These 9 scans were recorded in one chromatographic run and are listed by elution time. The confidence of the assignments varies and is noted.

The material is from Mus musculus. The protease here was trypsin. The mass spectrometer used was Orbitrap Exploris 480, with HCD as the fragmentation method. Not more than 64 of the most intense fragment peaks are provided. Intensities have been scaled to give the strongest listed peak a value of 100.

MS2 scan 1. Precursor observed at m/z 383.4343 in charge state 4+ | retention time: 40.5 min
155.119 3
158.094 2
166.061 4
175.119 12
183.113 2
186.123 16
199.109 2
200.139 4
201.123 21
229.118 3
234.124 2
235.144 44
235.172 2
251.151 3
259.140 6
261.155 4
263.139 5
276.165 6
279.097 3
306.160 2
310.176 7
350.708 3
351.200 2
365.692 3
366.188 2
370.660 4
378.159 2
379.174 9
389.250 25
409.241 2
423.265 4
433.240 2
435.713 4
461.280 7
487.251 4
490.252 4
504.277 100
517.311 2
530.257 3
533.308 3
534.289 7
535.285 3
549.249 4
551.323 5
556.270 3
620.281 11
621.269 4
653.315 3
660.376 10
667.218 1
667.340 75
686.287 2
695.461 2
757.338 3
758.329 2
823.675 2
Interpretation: KTANDMIHAENMR
Est. probability: 90%
Not ruled out: n/a
Peak labels:
175.119: y1
306.160: y2
549.249: y4
620.281: y5
757.338: y6
379.174: y6 2+
435.713: y7 2+
530.257: b5
556.270: b10 2+
158.094: y1-NH3
370.660: y6-NH3 2+

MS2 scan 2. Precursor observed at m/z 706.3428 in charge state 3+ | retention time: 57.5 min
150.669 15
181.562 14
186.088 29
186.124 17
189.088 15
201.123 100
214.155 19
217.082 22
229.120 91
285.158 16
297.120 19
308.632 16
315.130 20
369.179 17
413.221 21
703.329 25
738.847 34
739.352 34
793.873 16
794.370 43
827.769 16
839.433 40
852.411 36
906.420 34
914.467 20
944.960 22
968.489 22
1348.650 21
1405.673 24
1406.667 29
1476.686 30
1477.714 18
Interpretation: VEANVQAGAGEGKWEESEVK
Est. probability: 90%
Not ruled out: n/a
Peak labels:
906.420: y7
1348.650: y12
1405.673: y13
703.329: y13 2+
1476.686: y14
738.847: y14 2+
852.411: y16 2+
944.960: y18 2+
229.120: b2
793.873: y15-H2O 2+
794.370: y15-NH3 2+
201.123: a2
186.088: AN internal
186.124: GK internal
189.088: ES-CO internal
217.082: ES internal
285.158: ANV internal
297.120: EAN-H2O internal
315.130: EAN internal
739.352: y14 2+ iso1
1406.667: y13 iso1

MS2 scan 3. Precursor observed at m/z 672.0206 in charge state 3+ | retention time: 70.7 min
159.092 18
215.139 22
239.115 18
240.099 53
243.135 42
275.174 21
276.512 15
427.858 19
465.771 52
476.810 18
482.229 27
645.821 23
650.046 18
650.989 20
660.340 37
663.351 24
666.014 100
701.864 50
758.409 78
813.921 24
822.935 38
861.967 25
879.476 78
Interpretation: QQLELLEDDKRELEQK
Est. probability: 90%
Not ruled out: n/a
Peak labels:
275.174: y2
465.771: y7 2+
701.864: y11 2+
758.409: y12 2+
822.935: y13 2+
879.476: y14 2+
813.921: y13-H2O 2+
239.115: b2-H2O
240.099: b2-NH3
482.229: b4-NH3
666.014: parent-H2O 3+
215.139: LE-CO internal
243.135: LE internal

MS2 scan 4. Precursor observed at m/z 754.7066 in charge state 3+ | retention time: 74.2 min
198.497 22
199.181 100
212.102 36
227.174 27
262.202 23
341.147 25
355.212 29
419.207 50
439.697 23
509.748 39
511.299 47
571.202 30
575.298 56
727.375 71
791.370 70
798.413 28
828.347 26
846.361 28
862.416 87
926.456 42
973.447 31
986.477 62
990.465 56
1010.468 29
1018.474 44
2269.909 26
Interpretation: ILPNEDDKFTVQASEGVPM[Oxidation]R
Est. probability: 90%
Not ruled out: n/a
Peak labels:
419.207: y3
575.298: y5
791.370: y7
862.416: y8
990.465: y9
1018.474: y18 2+
227.174: b2
511.299: y5-CH4SO
798.413: y8-CH4SO
973.447: y9-NH3
986.477: y18-CH4SO 2+
727.375: b13-H2O 2+
199.181: a2
212.102: PN internal
341.147: PNE internal
571.202: PNEDD internal

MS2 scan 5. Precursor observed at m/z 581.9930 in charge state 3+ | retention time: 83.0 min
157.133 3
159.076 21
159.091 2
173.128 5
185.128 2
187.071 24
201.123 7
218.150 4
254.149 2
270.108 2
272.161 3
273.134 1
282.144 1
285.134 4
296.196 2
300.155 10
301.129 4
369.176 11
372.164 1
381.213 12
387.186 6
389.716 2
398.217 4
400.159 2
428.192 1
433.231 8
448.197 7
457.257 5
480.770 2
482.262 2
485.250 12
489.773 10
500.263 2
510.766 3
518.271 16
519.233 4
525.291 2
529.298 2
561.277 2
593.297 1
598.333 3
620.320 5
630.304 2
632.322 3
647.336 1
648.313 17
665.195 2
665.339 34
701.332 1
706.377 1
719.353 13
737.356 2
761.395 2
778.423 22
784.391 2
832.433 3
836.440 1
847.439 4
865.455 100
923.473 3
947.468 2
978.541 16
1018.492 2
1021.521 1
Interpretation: [Gln->pyro-Glu]-QGPKKPFLSLVSFLAE
Est. probability: 40%
Not ruled out: anything else (60%)
Peak labels:
665.339: y6
778.423: y7
865.455: y8
978.541: y9
647.336: y6-H2O

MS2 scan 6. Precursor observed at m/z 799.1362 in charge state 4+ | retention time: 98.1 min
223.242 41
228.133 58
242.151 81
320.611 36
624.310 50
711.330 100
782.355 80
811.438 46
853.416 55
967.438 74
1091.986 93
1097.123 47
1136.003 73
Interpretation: GTLQLAGAVISPSDEDSHTFTVNAASGEQYK
Est. probability: 60%
Not ruled out: anything else (40%)
Peak labels:
624.310: y5
711.330: y6
782.355: y7
853.416: y8
967.438: y9
1091.986: y20 2+
228.133: GAV internal
242.151: LQ internal

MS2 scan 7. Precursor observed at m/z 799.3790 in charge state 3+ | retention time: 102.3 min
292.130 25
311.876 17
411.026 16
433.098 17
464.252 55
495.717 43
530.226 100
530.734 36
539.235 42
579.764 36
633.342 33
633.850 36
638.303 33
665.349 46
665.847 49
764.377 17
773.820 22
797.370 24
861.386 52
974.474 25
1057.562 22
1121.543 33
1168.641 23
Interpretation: HTHEGDALESVVFIYSM[Oxidation]PGYK
Est. probability: 90%
Not ruled out: n/a
Peak labels:
464.252: y4
974.474: y8
1121.543: y9
861.386: b8
495.717: b9 2+
539.235: b10 2+
638.303: b12 2+
530.226: b10-H2O 2+
579.764: b11-H2O 2+

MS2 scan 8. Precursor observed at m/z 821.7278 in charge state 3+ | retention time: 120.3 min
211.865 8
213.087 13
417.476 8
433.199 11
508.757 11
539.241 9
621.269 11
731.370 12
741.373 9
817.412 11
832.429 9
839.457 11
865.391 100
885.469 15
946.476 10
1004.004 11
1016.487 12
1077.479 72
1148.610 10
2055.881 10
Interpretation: M[Oxidation]VDQKLPGMIGSLPDPFGEEMR
Est. probability: 60%
Not ruled out: anything else (40%)
Peak labels:
621.269: y5
865.391: y7
433.199: y7 2+
1077.479: y9
539.241: y9 2+
731.370: b6
1016.487: b9
508.757: b9 2+
213.087: PD internal

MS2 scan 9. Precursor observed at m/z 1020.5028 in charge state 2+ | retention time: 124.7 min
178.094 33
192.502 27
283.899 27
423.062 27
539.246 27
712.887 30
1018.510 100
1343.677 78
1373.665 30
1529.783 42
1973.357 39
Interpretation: GGPADIWPLDPLNGEWFR
Est. probability: 60%
Not ruled out: anything else (40%)
Peak labels:
1018.510: y8
1343.677: y11
1529.783: y12